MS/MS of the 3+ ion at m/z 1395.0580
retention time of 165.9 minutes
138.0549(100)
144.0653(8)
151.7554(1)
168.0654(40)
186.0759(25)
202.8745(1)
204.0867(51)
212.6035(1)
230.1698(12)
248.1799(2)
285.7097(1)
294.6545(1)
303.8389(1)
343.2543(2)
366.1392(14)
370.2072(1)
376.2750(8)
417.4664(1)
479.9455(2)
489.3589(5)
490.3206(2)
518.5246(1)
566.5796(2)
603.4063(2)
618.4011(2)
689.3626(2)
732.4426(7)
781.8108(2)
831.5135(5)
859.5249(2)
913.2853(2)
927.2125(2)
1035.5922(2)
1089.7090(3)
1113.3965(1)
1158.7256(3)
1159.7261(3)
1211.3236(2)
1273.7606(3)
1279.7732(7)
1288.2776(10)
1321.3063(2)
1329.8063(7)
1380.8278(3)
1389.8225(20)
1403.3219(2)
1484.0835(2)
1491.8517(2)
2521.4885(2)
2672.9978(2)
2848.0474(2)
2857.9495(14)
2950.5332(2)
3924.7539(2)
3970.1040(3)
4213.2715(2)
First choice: [TMT6plex]-IFLK[TMT6plex]EVNDTLLVNELK[TMT6plex] plus an N-glycan near 1607 Da; its composition is open, taking the precursor as the M+1 isotope peak - 90%
Annotated peaks: HexNAc fragment oxonium 138.0549; HexNAc fragment oxonium 144.0653; HexNAc-2H2O oxonium 168.0654; HexNAc-H2O oxonium 186.0759; HexNAc oxonium 204.0867; tag ion 230.1698; b1 343.2543; HexHexNAc oxonium 366.1392; y1 376.2750; y2 489.3589; b2 490.3206; b3 603.4063; y3 618.4011; y4 732.4426; y5 831.5135; b14-NH3^2 1035.5922; b5 1089.7090; y8 1158.7256; y8 isotope 1159.7261; y9 1273.7606; Y0^2 1288.2776; Y1^2 1389.8225

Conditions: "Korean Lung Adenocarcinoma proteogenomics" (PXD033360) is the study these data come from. The sample under study is from Homo sapiens. Conditions of this sample: material: lung tissue; clinical group: never-smoker lung adenocarcinoma without EGFR or ALK alteration; extract: tryptic peptides, high-pH reversed-phase fraction, global proteome; fraction: 17. Protease for the digest: trypsin. Mass spectrometer: Q Exactive. Fragmentation method: HCD.